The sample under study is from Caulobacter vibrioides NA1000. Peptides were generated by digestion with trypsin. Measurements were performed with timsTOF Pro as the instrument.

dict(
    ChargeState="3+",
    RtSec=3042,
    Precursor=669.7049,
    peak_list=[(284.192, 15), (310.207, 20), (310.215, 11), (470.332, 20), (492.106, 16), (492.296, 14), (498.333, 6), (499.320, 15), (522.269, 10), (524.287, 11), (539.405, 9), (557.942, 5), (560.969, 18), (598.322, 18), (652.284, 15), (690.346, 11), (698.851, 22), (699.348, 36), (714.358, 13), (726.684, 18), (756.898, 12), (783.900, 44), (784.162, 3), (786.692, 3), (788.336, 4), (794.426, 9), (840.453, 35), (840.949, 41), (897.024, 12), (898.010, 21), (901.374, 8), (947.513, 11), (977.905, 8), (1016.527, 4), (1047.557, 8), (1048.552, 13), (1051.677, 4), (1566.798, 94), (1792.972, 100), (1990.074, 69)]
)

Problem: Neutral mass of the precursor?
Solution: 2006.093 Da, found by subtracting 1.00728 from the m/z and multiplying the difference by 3.

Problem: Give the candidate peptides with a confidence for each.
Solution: ITLLGLPDHPGVSSQIFGR (very high)

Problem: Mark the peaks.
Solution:
| m/z | ion |
|---|---|
| 310.215 | b3-H2O |
| 470.332 | a5 |
| 492.296 | y4 |
| 498.333 | b5 |
| 524.287 | y10^2+ |
| 690.346 | y6-NH3 |
| 698.851 | y13^2+ |
| 699.348 | y13^2+ M+1 |
| 783.900 | y15^2+ |
| 794.426 | y7 |
| 840.453 | y16^2+ |
| 840.949 | y16^2+ M+1 |
| 947.513 | y18^2+ |
| 1047.557 | y10 |
| 1566.798 | y15 |
| 1792.972 | y17 |